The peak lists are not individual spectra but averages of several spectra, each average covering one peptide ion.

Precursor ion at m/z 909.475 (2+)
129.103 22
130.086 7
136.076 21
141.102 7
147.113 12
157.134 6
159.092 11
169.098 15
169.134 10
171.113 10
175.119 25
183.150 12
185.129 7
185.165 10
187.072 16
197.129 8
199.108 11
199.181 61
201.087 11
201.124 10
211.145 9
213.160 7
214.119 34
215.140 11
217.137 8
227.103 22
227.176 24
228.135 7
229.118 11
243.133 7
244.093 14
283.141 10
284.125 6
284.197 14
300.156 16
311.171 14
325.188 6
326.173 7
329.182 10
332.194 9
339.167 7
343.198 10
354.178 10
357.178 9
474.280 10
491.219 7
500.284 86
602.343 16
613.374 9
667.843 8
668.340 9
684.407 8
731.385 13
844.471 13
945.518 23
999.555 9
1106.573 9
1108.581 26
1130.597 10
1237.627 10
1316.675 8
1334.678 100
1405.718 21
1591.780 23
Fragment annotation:
y10 1334.678
a2 199.181
y8 1108.581
y1 175.119
b2 227.176
y7 945.518
y13 1591.780
int PE 227.103
imm. Y 136.076
y11 1405.718
int IGE 300.156
int GE 187.072
y4 602.343
int AP 169.098
b3 284.197
y5 731.385
y6 844.471
int PE-CO 199.108
int EA 201.087
imm. W 159.092
int TL 215.140
y3 474.280
int IG 171.113
y9 1237.627
y10^2 iso1 668.340
y10^2 667.843
int TL-H2O 197.129
y10-H2O 1316.675
int AP-CO 141.102
int PEYT 491.219
int LE 243.133
Candidates:
  LIGEAPEYTLEQWLR (confidence 99%)
Modified residues: none | Monoisotopic mass: 1816.9359 Da | Explained intensity: 58% | Bond coverage: 12 of 14 | Protein's organism: Escherichia coli

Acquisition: The sample is from Escherichia coli. For these spectra the fragmentation method was HCD.